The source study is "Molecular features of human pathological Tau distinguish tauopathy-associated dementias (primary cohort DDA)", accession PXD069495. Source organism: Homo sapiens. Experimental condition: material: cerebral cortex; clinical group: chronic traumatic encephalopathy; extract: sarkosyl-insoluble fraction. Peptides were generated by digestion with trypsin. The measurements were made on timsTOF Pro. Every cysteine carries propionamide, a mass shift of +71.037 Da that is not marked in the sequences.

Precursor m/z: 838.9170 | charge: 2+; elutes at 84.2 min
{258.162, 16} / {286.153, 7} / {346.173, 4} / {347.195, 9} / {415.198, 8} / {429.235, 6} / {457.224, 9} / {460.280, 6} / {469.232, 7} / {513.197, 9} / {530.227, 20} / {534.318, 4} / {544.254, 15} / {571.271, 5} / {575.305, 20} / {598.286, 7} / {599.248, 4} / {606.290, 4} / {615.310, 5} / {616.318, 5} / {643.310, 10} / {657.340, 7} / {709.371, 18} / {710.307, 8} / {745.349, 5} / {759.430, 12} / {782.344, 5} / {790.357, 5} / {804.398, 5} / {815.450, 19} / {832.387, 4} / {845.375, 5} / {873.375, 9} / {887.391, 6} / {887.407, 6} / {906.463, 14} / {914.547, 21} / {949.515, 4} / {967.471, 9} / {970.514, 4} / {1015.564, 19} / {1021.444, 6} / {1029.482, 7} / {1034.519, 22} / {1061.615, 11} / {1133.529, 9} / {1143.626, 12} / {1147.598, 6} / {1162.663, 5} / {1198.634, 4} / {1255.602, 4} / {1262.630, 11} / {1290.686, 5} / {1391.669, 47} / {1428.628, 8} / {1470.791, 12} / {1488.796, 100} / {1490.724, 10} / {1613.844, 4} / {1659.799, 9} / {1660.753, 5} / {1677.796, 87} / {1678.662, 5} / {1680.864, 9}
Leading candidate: WVEDIQM(ox)AIDLAEK, firm
Formula: C74H117N17O25S
Calculated monoisotopic mass: 1675.8127 Da
Intensity explained: 30%
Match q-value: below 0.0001
Protein match: FERM, ARHGEF and pleckstrin domain-containing protein 1 (FARP1, Q9Y4F1)
Protein positions: 847-860
Residues the ladder does not order: A8-I9, A12-K14
Identified fragments: {"y12": 1391.669, "y9": 1034.519, "b4": 530.227, "y5": 575.305, "a2": 258.162, "y8": 906.463, "y7": 759.430, "y11": 1262.630, "b5": 643.310, "y13": 1490.724, "y3": 347.195, "b3": 415.198, "b2": 286.153, "y4": 460.280, "y10": 1147.598, "a5": 615.310, "y11-CH4SO": 1198.634}